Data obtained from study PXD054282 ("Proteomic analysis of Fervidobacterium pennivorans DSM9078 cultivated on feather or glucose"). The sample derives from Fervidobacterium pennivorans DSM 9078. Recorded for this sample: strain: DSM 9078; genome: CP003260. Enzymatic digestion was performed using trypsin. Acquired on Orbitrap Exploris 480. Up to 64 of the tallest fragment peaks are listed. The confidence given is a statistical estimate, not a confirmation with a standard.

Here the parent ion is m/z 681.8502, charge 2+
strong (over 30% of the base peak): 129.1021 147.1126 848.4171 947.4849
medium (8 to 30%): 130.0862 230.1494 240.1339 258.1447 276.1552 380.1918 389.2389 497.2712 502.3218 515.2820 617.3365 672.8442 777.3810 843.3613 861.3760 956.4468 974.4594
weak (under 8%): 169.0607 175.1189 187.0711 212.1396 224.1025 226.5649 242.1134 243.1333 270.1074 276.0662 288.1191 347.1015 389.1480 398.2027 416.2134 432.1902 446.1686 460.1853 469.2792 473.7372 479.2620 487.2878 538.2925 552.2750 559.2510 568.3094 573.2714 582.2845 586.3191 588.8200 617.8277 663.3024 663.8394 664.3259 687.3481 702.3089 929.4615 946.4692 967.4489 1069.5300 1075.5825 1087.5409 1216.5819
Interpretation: EGTKVAC[+57.0215]DILEK
Est. probability: 99%
Could also be: none in contention
Modified residues: carbamidomethylation on C7; Elemental formula: C57H99N15O21S; Explained intensity: 85%; Cleavages seen: 9 of 11; Order not shown by the fragments: E1-G2, C7-D8
Ion assignments: 129.1021 -> y1-H2O, 130.0862 -> y1-NH3, 147.1126 -> y1, 169.0607 -> b2-H2O, 187.0711 -> b2, 212.1396 -> int TK-H2O, 230.1494 -> int TK, 243.1333 -> int LE, 258.1447 -> y2-H2O, 270.1074 -> b3-H2O, 276.0662 -> int C[+57.0215]D, 276.1552 -> y2, 288.1191 -> b3, 347.1015 -> int AC[+57.0215]D, 380.1918 -> y6-H2O^2, 389.1480 -> int C[+57.0215]DI, 389.2389 -> y3, 398.2027 -> b4-H2O, 416.2134 -> b4, 446.1686 -> int VAC[+57.0215]D, 460.1853 -> int AC[+57.0215]DI, 487.2878 -> a5, 497.2712 -> b5-H2O, 502.3218 -> y4, 515.2820 -> b5, 538.2925 -> y9^2, 568.3094 -> b6-H2O, 586.3191 -> b6, 588.8200 -> y10^2, 672.8442 -> precursor-H2O^2, 777.3810 -> y6, 843.3613 -> b8-H2O, 848.4171 -> y7, 861.3760 -> b8, 946.4692 -> a9, 947.4849 -> y8, 956.4468 -> b9-H2O, 974.4594 -> b9, 1069.5300 -> b10-H2O, 1075.5825 -> y9, 1087.5409 -> b10, 1216.5819 -> b11